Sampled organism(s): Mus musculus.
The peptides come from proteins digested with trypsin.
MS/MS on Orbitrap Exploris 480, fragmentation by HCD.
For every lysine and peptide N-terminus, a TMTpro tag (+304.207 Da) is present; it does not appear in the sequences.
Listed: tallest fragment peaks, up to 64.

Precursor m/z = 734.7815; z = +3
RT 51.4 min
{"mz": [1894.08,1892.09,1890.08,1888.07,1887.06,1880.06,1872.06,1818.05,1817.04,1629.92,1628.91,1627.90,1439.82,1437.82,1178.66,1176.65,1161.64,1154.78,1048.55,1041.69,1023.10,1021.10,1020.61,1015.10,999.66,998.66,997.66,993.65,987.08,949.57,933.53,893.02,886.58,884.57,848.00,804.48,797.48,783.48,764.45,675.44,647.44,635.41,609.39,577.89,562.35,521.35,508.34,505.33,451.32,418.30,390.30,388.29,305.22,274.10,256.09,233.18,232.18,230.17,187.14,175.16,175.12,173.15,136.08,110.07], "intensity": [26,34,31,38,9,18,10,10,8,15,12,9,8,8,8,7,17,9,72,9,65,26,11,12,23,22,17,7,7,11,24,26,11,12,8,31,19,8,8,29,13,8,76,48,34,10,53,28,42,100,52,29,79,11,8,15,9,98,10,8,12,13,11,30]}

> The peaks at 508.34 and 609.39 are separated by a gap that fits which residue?
A gap of 101.05 fits threonine (T), residue mass 101.05.

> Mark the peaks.
305.22 tag ion
390.30 a1
418.30 b1
451.32 y1
505.33 b2
508.34 y2
521.35 y4++
562.35 b3
577.89 y5++
609.39 y3
635.41 y6++
647.44 a4
675.44 b4
764.45 y8++
797.48 b9++
804.48 b5
848.00 b10++
893.02 y11++
933.53 b6
1041.69 y4
1048.55 b7
1154.78 y5
1161.64 b8

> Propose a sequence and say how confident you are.
ISGLEEDLKTGK
Certainty: firm
Alternatives: none in contention

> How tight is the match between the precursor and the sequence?
The deviation from the calculated m/z of 734.7769 is +6.3 ppm.